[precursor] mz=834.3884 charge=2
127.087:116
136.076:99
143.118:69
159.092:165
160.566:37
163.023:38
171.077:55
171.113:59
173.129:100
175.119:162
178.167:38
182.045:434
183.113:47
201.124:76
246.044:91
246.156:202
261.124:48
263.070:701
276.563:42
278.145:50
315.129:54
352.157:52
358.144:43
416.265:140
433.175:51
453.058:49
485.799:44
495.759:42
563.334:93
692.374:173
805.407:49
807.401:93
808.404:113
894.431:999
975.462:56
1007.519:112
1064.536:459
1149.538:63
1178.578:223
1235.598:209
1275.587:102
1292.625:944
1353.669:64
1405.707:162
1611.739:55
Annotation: y1 (175.119), y2 (246.156), y4 (416.265), y5 (563.334), y6 (692.374), y7 (807.401), y8 (894.431), y9 (1007.519), y10 (1064.536), y11 (1178.578), y12 (1235.598), y13 (1292.625), y14 (1405.707), b2 (263.070), b4 (433.175), y13-17 (1275.587), b3-18 (358.144), LG-28 internal (143.118), LG internal (171.113), IS-28 internal (173.129), IS-18 internal (183.113), IS internal (201.124)
Assignment: DM[Oxidation]LGGNGISDEFGIAR
Match probability: 99%
Other contenders: none close
Modifications: oxidation on M2
Elemental formula: C69H110N20O26S
Share of listed intensity explained: 74%
Bonds covered: 13 of 15
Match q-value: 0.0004
Neutral mass: 1666.762 Da
Residues the ladder does not order: D1-M2, G13-I14

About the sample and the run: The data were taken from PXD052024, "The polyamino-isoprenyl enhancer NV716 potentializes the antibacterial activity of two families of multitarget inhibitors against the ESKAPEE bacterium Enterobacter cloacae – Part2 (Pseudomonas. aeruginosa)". Sample origin: Pseudomonas aeruginosa BWHPSA046. Sample details: strain: PAO1; material: total cell lysate; extract: streptavidin enrichment of desthiobiotin-clicked proteins. Proteolysis was carried out with trypsin. Acquisition instrument: Q Exactive Plus. These are deconvoluted peaks, so an ion of higher charge, the precursor included, can appear at its 1+ m/z.